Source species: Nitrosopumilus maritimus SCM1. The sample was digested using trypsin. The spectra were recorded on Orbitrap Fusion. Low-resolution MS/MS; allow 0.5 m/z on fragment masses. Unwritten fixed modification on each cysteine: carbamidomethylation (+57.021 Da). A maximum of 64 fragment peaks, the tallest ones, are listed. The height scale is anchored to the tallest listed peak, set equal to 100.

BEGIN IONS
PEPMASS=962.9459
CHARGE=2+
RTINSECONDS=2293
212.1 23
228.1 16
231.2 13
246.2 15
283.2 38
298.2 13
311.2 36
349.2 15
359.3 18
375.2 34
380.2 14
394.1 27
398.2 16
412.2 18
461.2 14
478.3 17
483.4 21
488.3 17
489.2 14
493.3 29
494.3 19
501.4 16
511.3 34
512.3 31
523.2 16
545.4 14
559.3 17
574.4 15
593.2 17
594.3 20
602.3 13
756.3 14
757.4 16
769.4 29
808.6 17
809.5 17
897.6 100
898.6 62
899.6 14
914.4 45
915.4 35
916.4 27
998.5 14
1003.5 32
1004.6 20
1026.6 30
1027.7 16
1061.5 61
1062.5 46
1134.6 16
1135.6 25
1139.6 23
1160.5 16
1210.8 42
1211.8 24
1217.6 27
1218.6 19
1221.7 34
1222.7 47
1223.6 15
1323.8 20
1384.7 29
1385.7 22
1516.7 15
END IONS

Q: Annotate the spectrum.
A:
y2-H2O: 228.1
y2: 246.2
a2: 283.2
b2: 311.2
y3: 359.3
b3-H2O: 394.1
b3: 412.2
b4-H2O: 523.2
y4: 545.4
y12²⁺: 757.4
y8: 1003.5
y8+i: 1004.6
y9: 1134.6
y10: 1221.7
y11: 1384.7
y11+i: 1385.7

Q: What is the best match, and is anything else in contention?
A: {"YFTEYSMSNQEWIVK": "99%"}

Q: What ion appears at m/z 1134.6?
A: At m/z 1134.6: y9, corresponding to the last 9 residues (MSNQEWIVK), charge 1+.